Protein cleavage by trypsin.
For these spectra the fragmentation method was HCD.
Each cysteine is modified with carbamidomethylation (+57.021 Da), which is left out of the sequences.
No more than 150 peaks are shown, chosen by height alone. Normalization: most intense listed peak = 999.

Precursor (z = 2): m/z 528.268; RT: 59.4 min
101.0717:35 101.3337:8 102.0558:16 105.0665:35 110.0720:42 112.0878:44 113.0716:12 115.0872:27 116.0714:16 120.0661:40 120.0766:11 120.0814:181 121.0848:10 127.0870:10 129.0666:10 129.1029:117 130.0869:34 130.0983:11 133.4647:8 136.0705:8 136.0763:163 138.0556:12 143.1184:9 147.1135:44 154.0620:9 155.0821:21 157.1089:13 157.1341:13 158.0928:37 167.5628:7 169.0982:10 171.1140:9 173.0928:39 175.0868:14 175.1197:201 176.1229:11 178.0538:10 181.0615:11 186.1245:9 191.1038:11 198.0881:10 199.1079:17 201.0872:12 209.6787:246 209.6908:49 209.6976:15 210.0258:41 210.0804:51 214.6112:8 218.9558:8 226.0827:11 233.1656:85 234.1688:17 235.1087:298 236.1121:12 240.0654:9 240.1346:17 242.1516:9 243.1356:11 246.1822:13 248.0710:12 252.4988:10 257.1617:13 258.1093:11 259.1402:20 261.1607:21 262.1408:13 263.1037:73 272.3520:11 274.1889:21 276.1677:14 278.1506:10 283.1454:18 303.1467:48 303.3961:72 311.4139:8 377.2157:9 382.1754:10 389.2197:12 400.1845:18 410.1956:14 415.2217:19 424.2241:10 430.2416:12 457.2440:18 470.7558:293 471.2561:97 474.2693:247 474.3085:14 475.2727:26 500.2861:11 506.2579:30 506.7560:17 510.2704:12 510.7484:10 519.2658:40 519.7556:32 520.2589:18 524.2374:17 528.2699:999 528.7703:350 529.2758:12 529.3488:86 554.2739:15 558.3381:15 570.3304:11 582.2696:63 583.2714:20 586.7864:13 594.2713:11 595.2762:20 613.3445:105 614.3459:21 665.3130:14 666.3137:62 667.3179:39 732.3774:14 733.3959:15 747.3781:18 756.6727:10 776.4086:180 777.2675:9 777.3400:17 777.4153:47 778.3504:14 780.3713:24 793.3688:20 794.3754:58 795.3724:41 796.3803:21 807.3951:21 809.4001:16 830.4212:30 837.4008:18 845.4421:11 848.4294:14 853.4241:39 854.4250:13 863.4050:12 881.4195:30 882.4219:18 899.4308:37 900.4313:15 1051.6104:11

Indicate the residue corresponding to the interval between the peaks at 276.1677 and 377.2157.
A gap of 101.0480 fits threonine (T), residue mass 101.0477.

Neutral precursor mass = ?
The value is 1054.521 Da, the product of (m/z − 1.00728) and 2.

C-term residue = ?
Arginine (R).

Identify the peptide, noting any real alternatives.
{"DFYRPTTR": "95%"}

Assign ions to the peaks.
p^2+ at 528.2699, p^2+ isotope at 528.7703, a2 at 235.1087, y7^2+ at 470.7558, y4 at 474.2693, y1 at 175.1197, immonium F at 120.0814, y6-17 at 776.4086, immonium Y at 136.0763, y5-17 at 613.3445, y7^2+ isotope at 471.2561, b2 at 263.1037, b4 at 582.2696, y6-17 isotope at 777.4153, immonium R-17 at 112.0878, p-18^2+ at 519.2658, a7 at 853.4241, y1-17 at 158.0928, p-17^2+ at 519.7556, b7 at 881.4195, y4 isotope at 475.2727, b6 at 780.3713, y5-17 isotope at 614.3459, y2-17 at 259.1402, b4 isotope at 583.2714, y4-17 at 457.2440, p-17^2+ isotope at 520.2589, b7 isotope at 882.4219, internal PT at 199.1079, a4 at 554.2739, y2 at 276.1677, y1-18 at 157.1089, a7 isotope at 854.4250, b7-18 at 863.4050, p^2+ 2nd isotope at 529.2758, a2 isotope at 236.1121, y1 isotope at 176.1229, b6-17^2+ at 382.1754, immonium F isotope at 121.0848, internal PT-28 at 171.1140, y3 at 377.2157

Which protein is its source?
IP11337p (CG5321, Q4V6I6), residues 137 to 144 (shared; other genes: 1).

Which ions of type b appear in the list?
b2, b4, b6 and b7.

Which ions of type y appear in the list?
y1, y2, y3, y4 and y7.